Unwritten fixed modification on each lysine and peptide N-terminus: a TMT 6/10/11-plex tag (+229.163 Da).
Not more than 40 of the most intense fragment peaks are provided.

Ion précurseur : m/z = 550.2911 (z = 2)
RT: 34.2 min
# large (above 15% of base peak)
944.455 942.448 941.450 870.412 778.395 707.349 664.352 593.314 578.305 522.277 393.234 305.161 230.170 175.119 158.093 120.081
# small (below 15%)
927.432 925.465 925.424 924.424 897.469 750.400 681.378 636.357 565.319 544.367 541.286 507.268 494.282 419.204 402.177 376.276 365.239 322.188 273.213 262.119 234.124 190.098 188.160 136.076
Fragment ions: y1 = 175.12, y2 = 322.19, y4 = 507.27, y5 = 578.31, y6 = 707.35, b1 = 393.23, b2 = 522.28, b3 = 593.31, b4 = 664.35, b5 = 778.40, b6 = 925.47, y1-NH3 = 158.09, y2-NH3 = 305.16, y3-NH3 = 419.20, a1 = 365.24, a2 = 494.28, a3 = 565.32, a4 = 636.36, a5 = 750.40, a6 = 897.47, precursor-H2O 2+ = 541.29, int. NF-CO = 234.12, int. NF = 262.12, imm. F = 120.08, imm. Y = 136.08, whole tag = 230.17
Proposed sequence: YEAANFR (0.99)
Modifications: only the fixed ones
Theoretical neutral mass: 1098.5661 Da
Precursor error: +1.4 ppm
Intensity explained: 68%
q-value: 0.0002
Source protein: Proteasome subunit alpha type-6 (Prosalpha1, Q9XZJ4)
Position in protein: 96-102
Precursor neutral mass: 1098.568 Da
Order not fixed by the main ion series: none

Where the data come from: Biological source: Drosophila melanogaster. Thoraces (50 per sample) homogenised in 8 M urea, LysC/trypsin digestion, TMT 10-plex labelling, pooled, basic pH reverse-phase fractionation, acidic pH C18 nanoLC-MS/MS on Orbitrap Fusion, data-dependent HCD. Sample details: run type: fraction series; strain: w1118; material: thorax (skeletal muscle), male; mixed conditions: age 1 week and 8 weeks; fraction: 14. Proteins were digested with trypsin. How were the spectra acquired? On Orbitrap Fusion, using HCD.